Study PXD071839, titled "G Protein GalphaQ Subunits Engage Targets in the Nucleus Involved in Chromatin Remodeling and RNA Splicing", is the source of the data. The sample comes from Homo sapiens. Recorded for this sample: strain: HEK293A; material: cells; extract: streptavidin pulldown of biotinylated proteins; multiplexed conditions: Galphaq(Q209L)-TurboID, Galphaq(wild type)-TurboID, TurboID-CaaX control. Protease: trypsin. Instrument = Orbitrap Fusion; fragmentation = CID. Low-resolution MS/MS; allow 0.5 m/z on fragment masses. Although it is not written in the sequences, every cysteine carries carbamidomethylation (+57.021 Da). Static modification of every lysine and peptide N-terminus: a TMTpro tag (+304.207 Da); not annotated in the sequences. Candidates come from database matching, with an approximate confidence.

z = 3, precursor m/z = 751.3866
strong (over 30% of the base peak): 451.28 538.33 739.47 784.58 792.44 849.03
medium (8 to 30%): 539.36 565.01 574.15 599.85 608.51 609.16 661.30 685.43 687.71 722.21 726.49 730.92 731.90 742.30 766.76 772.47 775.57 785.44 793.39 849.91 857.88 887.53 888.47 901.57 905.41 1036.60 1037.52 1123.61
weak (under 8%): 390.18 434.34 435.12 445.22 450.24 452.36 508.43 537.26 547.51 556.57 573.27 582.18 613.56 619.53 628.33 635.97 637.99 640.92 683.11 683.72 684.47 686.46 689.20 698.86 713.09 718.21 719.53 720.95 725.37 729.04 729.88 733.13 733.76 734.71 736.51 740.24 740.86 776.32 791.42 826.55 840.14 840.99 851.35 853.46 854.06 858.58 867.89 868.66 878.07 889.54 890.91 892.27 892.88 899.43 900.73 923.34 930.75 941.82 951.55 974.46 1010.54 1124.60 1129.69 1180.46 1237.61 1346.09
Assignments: 849.03 is b13-H2O(2+), 538.33 is y2, 792.44 is b4, 784.58 is b12(2+), 451.28 is y1, 901.57 is b14(2+), 730.92 is y11(2+), 1036.60 is b6, 685.43 is y3, 887.53 is y5, 1037.52 is b6 M+1, 775.57 is b12-H2O(2+), 793.39 is b4 M+1, 661.30 is b3, 539.36 is y2 M+1, 772.47 is y4, 888.47 is y5 M+1, 1123.61 is b7, 609.16 is y9(2+), 599.85 is y9-H2O(2+), 857.88 is b13(2+), 452.36 is y1 M+1, 1124.60 is b7 M+1, 853.46 is y13(2+), 1129.69 is y8, 686.46 is y3 M+1, 1237.61 is b9
Potential peptides:
1) ELNMPFSGGQDSFSK, probability 99%
Mods: only the fixed ones
Theoretical neutral mass: 2251.1440 Da
Precursor error: -2.7 ppm
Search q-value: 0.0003
Organism: Homo sapiens
Measured neutral mass: 2251.138 Da
Order taken from the database: E1-L2, P5-F6